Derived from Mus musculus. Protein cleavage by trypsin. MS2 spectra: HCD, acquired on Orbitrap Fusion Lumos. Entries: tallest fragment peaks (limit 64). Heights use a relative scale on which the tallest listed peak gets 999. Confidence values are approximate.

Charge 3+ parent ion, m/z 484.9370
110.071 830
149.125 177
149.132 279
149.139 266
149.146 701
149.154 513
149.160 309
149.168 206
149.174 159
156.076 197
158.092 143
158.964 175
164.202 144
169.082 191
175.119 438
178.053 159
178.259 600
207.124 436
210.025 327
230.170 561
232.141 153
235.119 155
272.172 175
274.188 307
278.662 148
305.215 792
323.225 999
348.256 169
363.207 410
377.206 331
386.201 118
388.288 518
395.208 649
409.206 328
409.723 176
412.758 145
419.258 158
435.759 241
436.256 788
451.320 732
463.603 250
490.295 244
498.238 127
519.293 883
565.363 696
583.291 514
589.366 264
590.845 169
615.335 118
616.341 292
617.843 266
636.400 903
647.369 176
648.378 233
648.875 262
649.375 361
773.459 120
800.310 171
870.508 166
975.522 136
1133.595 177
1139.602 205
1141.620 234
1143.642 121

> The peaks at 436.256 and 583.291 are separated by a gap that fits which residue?
The separation is 147.035, consistent with methionine (M) with oxidation at residue mass 147.035.

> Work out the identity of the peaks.
110.07 -> imm(H), 305.22 -> whole tag, 409.21 -> b4^2+, 435.76 -> y5^2+, 436.26 -> b1, 451.32 -> y1, 463.60 -> prec-CH4SO^3+, 519.29 -> b2-CH4SO, 565.36 -> y2, 583.29 -> b2, 616.34 -> b3-CH4SO, 636.40 -> y3, 773.46 -> y4, 870.51 -> y5

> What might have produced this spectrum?
(+304.21)-MM(+15.99)PHANK(+304.21)
Estimated confidence: confident, 98%